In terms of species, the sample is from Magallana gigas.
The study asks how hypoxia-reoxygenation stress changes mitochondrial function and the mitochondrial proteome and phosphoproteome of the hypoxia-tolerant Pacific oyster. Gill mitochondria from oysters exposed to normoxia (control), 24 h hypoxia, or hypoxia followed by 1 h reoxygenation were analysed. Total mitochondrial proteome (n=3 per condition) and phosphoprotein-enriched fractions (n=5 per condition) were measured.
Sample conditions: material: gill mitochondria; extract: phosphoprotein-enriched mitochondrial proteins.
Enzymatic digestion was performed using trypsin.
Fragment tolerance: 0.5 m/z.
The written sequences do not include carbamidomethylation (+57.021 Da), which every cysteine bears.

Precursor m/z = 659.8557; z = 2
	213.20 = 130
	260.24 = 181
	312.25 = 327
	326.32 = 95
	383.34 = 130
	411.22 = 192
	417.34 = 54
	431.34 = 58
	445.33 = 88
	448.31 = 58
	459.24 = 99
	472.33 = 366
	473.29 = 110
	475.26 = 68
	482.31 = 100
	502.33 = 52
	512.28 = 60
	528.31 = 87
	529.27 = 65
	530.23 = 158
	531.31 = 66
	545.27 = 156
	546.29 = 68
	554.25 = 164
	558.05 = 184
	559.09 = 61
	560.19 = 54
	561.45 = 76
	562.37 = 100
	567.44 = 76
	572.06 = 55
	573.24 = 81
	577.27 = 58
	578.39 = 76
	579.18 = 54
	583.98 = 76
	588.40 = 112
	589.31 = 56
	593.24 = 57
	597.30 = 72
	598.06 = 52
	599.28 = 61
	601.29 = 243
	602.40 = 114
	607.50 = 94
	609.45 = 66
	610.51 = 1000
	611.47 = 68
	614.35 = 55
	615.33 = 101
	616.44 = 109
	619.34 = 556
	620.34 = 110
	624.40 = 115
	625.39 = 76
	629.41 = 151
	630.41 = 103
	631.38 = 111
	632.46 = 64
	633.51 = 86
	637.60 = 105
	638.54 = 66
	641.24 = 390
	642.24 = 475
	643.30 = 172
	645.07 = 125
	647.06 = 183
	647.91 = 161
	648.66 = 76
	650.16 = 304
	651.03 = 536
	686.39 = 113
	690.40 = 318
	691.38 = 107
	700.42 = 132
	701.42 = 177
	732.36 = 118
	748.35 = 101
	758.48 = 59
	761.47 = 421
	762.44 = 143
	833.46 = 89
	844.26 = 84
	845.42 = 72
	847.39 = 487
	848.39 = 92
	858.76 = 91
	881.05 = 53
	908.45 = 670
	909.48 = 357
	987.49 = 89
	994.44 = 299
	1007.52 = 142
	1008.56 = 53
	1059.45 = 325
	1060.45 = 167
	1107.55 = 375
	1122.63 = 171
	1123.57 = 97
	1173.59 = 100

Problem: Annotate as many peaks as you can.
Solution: {"y_11²⁺": 610.51, "y_8": 908.45, "y_5": 619.34, "precursor-H2O²⁺": 651.03, "b_8": 847.39, "y_7": 761.47, "y_4": 472.33, "y_8 isotope": 909.48, "b_3": 312.25, "b_10": 1059.45, "y_6": 690.40, "b_4": 411.22, "y_2": 260.24, "y_10": 1122.63, "b_10 isotope": 1060.45, "a_5": 530.23, "b_6": 629.41, "y_7 isotope": 762.44, "y_9": 1007.52, "b_7": 700.42, "y_4 isotope": 473.29, "y_5 isotope": 620.34, "y_6 isotope": 691.38, "y_10 isotope": 1123.57, "b_8 isotope": 848.39, "y_9 isotope": 1008.56}

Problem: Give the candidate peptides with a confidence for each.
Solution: VPDVFAAFPDLK
Estimated confidence: secure